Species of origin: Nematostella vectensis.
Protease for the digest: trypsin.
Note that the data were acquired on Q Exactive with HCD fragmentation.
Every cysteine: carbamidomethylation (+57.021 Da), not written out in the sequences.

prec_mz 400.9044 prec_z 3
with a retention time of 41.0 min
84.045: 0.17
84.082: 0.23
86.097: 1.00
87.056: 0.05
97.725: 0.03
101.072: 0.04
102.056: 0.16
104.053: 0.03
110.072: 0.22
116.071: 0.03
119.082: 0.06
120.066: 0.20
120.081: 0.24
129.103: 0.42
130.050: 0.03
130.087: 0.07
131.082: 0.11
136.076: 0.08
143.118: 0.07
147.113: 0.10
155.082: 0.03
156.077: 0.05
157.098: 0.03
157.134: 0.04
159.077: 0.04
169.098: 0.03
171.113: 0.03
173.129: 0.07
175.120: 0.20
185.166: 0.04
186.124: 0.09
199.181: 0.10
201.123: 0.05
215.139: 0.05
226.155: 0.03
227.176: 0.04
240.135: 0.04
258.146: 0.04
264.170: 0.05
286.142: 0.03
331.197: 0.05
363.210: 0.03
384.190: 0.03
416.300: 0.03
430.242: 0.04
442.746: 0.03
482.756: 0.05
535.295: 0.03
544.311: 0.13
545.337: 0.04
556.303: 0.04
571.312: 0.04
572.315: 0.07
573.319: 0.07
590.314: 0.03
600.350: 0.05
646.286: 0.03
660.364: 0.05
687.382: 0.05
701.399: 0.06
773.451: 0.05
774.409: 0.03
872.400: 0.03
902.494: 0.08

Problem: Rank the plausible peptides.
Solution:
  LGKELDELRK | near certain

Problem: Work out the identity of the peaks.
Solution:
imm E-H2O	84.045
imm K-NH3	84.082
imm L/I	86.097
imm E	102.056
y(1)-H2O	129.103
y(1)-NH3	130.087
a(2)	143.118
y(1)	147.113
b(2)	171.113
y(4)-H2O²⁺	264.170
y(9)³⁺	363.210
y(3)	416.300
y(7)-H2O²⁺	442.746
y(9)-H2O²⁺	535.295
y(9)²⁺	544.311
y(4)	545.337
y(5)	660.364
y(6)	773.451
y(7)	902.494